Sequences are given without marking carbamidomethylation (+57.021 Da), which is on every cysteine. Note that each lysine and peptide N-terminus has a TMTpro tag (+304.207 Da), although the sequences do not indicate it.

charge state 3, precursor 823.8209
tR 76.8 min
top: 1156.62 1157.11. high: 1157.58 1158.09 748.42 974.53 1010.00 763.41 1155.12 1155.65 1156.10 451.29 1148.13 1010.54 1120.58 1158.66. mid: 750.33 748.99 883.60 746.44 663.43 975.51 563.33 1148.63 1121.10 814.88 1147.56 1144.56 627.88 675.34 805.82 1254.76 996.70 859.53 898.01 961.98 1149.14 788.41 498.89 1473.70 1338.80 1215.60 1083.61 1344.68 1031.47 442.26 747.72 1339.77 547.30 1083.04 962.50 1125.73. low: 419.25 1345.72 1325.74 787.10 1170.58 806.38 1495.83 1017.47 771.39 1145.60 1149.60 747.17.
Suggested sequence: NQGAALN(+0.98)GLAEEIKK
Reliability: 99%
Other candidates: none found
Formula: C90[13C]21H188N22[15N]6O33 | Share of listed intensity explained: 33% | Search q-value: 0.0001 | From protein: Broad-specificity linear acyl-CoA dehydrogenase FadE5 (KY5_4145c, A0A291QCH4) | Protein positions: 463-477 | Organism: Streptomyces formicae | Neutral mass: 2468.441 Da
Fragment assignments:
  419.25 b(1)+
  442.26 y(2)++
  451.29 y(1)+
  498.89 y(3)++
  547.30 b(2)+
  563.33 y(4)++
  627.88 y(5)++
  663.43 y(6)++
  675.34 b(4)+
  746.44 b(5)+
  748.42 y(8)++
  859.53 b(6)+
  883.60 y(2)+
  898.01 y(11)++
  961.98 y(13)++
  974.53 b(7)+
  975.51 b(7)+ 13C
  996.70 y(3)+
  1010.00 b(14)++
  1031.47 b(8)+
  1125.73 y(4)+
  1144.56 b(9)+
  1145.60 b(9)+ 13C
  1215.60 b(10)+
  1254.76 y(5)+
  1325.74 y(6)+
  1344.68 b(11)+
  1345.72 b(11)+ 13C
  1473.70 b(12)+
  1495.83 y(8)+

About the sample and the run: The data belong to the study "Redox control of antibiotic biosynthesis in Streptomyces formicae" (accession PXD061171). Origin (species): Streptomyces formicae. The sample: material: whole-cell biomass; medium: SFM agar; time: 5 days growth. The protein sample was treated with trypsin for digestion. Precursors were fragmented using CID; instrument: Orbitrap Eclipse. Fragment tolerance: 0.5 m/z.